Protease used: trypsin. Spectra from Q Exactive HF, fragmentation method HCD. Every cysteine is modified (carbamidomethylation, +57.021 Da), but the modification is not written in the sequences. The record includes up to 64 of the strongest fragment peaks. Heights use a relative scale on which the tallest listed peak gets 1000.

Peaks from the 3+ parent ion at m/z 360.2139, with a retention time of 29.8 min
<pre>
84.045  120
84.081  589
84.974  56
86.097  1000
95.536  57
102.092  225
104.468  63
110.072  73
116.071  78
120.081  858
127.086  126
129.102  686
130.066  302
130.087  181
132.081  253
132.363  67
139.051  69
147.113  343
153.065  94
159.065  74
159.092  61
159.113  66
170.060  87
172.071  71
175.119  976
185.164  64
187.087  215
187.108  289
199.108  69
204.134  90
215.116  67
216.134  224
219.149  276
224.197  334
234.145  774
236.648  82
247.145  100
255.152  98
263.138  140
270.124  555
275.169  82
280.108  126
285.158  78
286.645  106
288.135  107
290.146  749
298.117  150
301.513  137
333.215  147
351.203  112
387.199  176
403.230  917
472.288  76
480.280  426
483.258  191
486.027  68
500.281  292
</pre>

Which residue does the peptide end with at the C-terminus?
K = lysine.

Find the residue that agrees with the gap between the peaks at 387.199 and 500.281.
gap=113.082; residue=leucine or isoleucine (L/I); residue mass=113.084

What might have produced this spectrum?
SKGNLVFVSK (confidence 0.99)

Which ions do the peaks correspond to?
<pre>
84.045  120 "n/a"
84.081  589 "immonium K-NH3"
84.974  56 "n/a"
86.097  1000 "immonium L/I"
95.536  57 "n/a"
102.092  225 "n/a"
104.468  63 "n/a"
110.072  73 "n/a"
116.071  78 "n/a"
120.081  858 "immonium F"
127.086  126 "n/a"
129.102  686 "y1-H2O"
130.066  302 "n/a"
130.087  181 "y1-NH3"
132.081  253 "n/a"
132.363  67 "n/a"
139.051  69 "n/a"
147.113  343 "y1"
153.065  94 "n/a"
159.065  74 "n/a"
159.092  61 "n/a"
159.113  66 "n/a"
170.060  87 "n/a"
172.071  71 "n/a"
175.119  976 "n/a"
185.164  64 "n/a"
187.087  215 "n/a"
187.108  289 "n/a"
199.108  69 "b2-NH3"
204.134  90 "n/a"
215.116  67 "n/a"
216.134  224 "b2"
219.149  276 "n/a"
224.197  334 "n/a"
234.145  774 "y2"
236.648  82 "n/a"
247.145  100 "n/a"
255.152  98 "n/a"
263.138  140 "n/a"
270.124  555 "n/a"
275.169  82 "n/a"
280.108  126 "n/a"
285.158  78 "internal-GNL"
286.645  106 "n/a"
288.135  107 "n/a"
290.146  749 "n/a"
298.117  150 "n/a"
301.513  137 "n/a"
333.215  147 "y3"
351.203  112 "n/a"
387.199  176 "b4"
403.230  917 "n/a"
472.288  76 "a5"
480.280  426 "y4"
483.258  191 "b5-NH3"
486.027  68 "n/a"
500.281  292 "b5"
</pre>

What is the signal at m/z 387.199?
Assignment for m/z 387.199: b4, i.e. the first 4 residues (SKGN), charge 1+.

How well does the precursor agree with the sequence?
Theoretical m/z 360.2134; mass error +1.5 ppm.